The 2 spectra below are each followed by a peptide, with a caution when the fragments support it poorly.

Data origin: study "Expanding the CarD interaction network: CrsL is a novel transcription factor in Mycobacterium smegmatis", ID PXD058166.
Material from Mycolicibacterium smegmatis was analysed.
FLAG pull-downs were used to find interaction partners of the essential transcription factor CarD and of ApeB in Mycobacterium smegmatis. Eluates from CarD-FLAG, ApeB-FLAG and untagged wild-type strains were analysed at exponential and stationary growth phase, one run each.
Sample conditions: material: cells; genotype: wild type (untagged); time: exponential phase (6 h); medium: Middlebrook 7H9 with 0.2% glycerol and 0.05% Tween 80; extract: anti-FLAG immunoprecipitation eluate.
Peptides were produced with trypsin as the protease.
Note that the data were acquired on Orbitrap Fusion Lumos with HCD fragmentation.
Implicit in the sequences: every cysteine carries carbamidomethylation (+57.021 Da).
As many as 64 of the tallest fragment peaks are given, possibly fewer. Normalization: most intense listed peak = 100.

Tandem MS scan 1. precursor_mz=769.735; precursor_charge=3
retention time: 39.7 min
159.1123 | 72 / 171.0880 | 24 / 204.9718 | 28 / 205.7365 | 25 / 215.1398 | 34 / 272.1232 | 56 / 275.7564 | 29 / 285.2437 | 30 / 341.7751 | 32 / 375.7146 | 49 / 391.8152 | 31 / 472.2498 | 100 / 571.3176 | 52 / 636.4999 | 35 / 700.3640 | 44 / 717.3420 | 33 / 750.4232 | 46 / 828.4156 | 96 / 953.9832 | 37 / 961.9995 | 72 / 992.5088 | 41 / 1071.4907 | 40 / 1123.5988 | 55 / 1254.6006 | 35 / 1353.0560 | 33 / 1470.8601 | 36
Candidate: AAELPVREVTGLNEGAEVPEAR, high
Theoretical neutral mass: 2306.1866 Da
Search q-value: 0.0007
Protein: Hydrolase (MSMEG_6112, A0R595)
Measured neutral mass: 2306.183 Da
Labelled peaks:
- 472.25: y4
- 571.32: y5
- 700.36: y6
- 828.42: y8
- 1071.49: y10
- 962.00: y18^2
- 272.12: b3
- 1123.60: b11

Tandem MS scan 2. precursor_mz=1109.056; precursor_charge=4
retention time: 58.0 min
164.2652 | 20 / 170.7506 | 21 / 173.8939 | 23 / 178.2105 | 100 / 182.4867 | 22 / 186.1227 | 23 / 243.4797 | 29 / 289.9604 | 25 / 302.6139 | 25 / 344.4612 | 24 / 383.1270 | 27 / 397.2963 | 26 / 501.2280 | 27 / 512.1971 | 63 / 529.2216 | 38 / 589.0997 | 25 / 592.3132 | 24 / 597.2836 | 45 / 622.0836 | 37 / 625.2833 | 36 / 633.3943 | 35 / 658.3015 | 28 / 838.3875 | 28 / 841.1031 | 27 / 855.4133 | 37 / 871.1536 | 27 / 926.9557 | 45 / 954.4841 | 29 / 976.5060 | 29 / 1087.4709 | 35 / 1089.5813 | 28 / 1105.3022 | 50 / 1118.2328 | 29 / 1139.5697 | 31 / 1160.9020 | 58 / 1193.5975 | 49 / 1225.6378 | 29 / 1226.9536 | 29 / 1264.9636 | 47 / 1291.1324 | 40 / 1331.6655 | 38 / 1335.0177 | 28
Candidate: LGEDNINVVEGNEQFISASKSIVHPSYNSNTLNNDIM[Oxidation]LIK, low
Measured neutral mass: 4432.195 Da
Labelled peaks:
- 633.39: y5
- 976.51: y8
- 1089.58: y9
- 926.96: y16^2
- 1331.67: y24^2
- 1193.60: y32^3
- 529.22: b5
- 855.41: b8
- 954.48: b9
- 1291.13: b24^2
- 512.20: b5-NH3
- 625.28: b6-NH3
- 838.39: b8-NH3
- 501.23: a5